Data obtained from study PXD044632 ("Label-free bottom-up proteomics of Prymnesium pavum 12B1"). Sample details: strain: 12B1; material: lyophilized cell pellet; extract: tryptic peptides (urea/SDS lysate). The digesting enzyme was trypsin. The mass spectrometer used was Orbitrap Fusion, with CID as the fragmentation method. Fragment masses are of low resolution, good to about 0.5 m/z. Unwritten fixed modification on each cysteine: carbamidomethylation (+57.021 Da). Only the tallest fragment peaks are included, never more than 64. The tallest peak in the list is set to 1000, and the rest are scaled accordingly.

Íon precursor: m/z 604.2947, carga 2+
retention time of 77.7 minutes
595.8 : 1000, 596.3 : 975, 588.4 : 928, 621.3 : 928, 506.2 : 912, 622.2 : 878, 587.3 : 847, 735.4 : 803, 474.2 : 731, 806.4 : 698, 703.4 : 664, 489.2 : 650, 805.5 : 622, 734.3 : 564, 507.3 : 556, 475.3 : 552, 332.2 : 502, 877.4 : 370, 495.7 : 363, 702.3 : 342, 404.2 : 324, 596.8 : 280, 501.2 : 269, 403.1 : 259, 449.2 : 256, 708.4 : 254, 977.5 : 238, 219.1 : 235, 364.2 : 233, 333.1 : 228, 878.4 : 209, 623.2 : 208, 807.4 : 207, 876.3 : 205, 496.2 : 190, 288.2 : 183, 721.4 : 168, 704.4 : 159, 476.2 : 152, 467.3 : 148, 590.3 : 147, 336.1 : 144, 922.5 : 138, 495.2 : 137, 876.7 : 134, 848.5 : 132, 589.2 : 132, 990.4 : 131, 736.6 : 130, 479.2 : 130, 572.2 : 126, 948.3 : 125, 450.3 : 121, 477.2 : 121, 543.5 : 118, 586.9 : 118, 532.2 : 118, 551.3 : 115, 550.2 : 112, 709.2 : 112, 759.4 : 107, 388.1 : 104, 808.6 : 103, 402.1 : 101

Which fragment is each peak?
449.2: y3 | 506.2: y4 | 621.3: y5 | 734.3: y6 | 805.5: y7 | 876.3: y8 | 495.2: y9^2+ | 219.1: b2 | 332.2: b3 | 474.2: b5 | 587.3: b6 | 702.3: b7 | 759.4: b8 | 403.1: b4 or y7^2+ | 596.3: precursor-NH3^2+

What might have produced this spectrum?
AFLAALDGNCR
Chance of being right: 0.99

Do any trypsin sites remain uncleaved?
Missed cleavages: none.